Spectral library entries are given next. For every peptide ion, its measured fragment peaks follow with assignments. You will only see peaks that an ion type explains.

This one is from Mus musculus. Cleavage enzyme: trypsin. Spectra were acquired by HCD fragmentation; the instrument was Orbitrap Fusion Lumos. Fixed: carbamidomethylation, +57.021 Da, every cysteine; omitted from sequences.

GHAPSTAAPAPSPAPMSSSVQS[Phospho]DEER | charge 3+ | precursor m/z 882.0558
157.0982   9 PS-CO internal
169.0980   17 AP internal
175.1193   14 y1
185.0930   14 PS internal
195.0891   11 b2
201.1067   20 PM-CO internal
229.1012   13 PM internal
240.1361   13 AAP internal
266.1262   22 b3
353.1842   36 PAPS internal
395.6984   19 b9++
431.2140   10 b10++
433.2055   10 y3
548.2391   8 y4
562.7832   9 b13-H2O++
571.7814   8 b13++
617.2562   11 y5-H3PO4
622.2973   31 b7
667.2938   78 y12-H3PO4++
675.3208   9 b8-H2O
693.3361   88 b8
707.2750   9 y12-H2O++
715.2277   10 y5
716.2814   78 y12++
745.3168   27 y6-H3PO4
751.3373   33 y14-H3PO4++
790.3868   17 b9
800.3327   36 y14++
843.3917   44 y16-H3PO4++
849.4033   53 parent-H3PO4+++
861.4266   100 b10
892.3704   27 y16++
927.4255   11 y18-H3PO4++
931.4225   33 y8-H3PO4
976.4157   11 y18++
1018.4534   28 y9-H3PO4
1027.4991   24 b12-H2O
1029.4017   24 y8
1045.5090   61 b12
1105.4825   39 y10-H3PO4
1116.4344   17 y9
1203.4637   29 y10
1213.5983   68 b14
1236.5275   16 y11-H3PO4
1333.5746   77 y12-H3PO4
1431.5598   56 y12
1501.6718   24 y14-H3PO4
1502.6184   13 y13
1599.6288   10 y14
1685.7407   10 y16-H3PO4
Conf.: 99%

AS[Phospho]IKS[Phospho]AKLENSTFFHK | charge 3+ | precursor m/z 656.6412
254.1514   4 b3-H3PO4
284.1717   6 y2
374.6913   3 b7-H3PO4++
382.2474   5 b4-H3PO4
431.2390   9 y3
495.7578   5 b9-H3PO4++
561.7865   5 y9++
623.9837   100 parent-H3PO4+++
661.3430   5 y11++
679.3541   6 y5
695.8631   12 y12-H3PO4++
748.3762   4 b7-H3PO4
759.9080   9 y13-H3PO4++
766.3889   6 y6
808.9001   5 y13++
862.4268   5 y7-H2O
880.4323   9 y7
990.4940   4 b9-H3PO4
991.4739   4 y8-H2O
1009.4824   6 y8
1122.5648   5 y9
Conf.: 99%

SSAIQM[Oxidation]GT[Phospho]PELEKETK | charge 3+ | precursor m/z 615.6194
147.0769   29 a2
147.1137   21 y1
157.0616   25 b2-H2O
175.0720   33 b2
228.0992   92 b3-H2O
230.1517   8 y2-H2O
246.1100   45 b3
248.1622   30 y2
313.1903   11 AIQ internal
331.2001   18 a4
359.1972   20 b4
487.2669   53 y8++
505.3010   15 y4
528.7843   21 y9-H3PO4++
557.2932   37 y10-H3PO4++
557.7944   40 y10-H3PO4++ 13C
606.2905   24 y10++
630.8153   27 y11-H3PO4++
634.3405   16 y5
679.8036   42 y11++
685.8402   36 b13-H3PO4++
694.8431   38 y12-H3PO4++
734.8301   39 b13++
735.3223   100 y12-NH3++
743.8391   18 y12++
747.4224   20 y6
751.3849   38 y13-H3PO4++
768.3719   14 y13-CH4SO++
786.9073   35 y14-H3PO4++
800.3758   54 y13++
803.8955   9 y14-CH4SO++
835.8959   35 y14++
879.4067   10 y15++
973.5256   96 y8
1113.5813   11 y10-H3PO4
1211.5740   10 y10
Conf.: 99%